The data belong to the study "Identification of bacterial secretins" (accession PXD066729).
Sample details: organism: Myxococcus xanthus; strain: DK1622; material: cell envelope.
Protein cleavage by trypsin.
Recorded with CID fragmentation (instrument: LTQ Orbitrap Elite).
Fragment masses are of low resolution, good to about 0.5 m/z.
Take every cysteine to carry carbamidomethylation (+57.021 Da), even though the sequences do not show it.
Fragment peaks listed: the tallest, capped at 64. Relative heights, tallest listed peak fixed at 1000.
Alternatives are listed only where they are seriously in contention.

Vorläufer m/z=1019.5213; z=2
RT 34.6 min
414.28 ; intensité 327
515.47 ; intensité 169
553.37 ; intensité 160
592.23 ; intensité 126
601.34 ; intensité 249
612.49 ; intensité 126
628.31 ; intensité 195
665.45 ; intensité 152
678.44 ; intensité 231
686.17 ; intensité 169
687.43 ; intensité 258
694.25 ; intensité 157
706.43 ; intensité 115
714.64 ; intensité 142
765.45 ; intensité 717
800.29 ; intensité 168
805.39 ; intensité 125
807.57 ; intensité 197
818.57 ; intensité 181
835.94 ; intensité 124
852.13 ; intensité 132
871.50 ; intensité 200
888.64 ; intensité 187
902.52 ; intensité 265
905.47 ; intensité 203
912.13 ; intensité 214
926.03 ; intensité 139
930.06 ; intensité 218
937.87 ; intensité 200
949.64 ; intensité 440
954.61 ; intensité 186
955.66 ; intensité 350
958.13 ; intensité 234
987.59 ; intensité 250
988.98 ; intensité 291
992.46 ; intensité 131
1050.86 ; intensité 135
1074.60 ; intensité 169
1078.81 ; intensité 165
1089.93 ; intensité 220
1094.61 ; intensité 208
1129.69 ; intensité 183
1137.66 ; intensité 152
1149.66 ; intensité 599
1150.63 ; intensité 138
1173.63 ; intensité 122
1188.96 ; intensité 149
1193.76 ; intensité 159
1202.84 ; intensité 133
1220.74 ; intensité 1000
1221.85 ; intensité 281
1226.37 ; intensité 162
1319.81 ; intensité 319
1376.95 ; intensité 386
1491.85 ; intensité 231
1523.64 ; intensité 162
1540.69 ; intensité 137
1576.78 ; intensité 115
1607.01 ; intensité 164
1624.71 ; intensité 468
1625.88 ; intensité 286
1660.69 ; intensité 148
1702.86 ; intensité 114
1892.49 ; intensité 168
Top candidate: GCTLDDGVAAEAIHLTPAVK, secure
Modifications: only the fixed ones
Elemental formula: C87H144N24O30S
Mass error: +3.9 ppm
Matched intensity: 45%
Cleavages seen: 12 of 19
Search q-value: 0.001
Source protein: Alpha-2-macroglobulin (MXAN_2417, Q1D9N6)
Neutral mass: 2037.028 Da
Assigned peaks: y4 at 414.28; y5 at 515.47; y6 at 628.31; y7 at 765.45; b8-H2O at 800.29; b9-H2O at 871.50; y9 at 949.64; y10 at 1078.81; y11 at 1149.66; y11 iso1 at 1150.63; y12 at 1220.74; y12 iso1 at 1221.85; y13 at 1319.81; y14 at 1376.95; y15 at 1491.85; b15 at 1523.64; y16 at 1607.01; b16 at 1624.71; b16 iso1 at 1625.88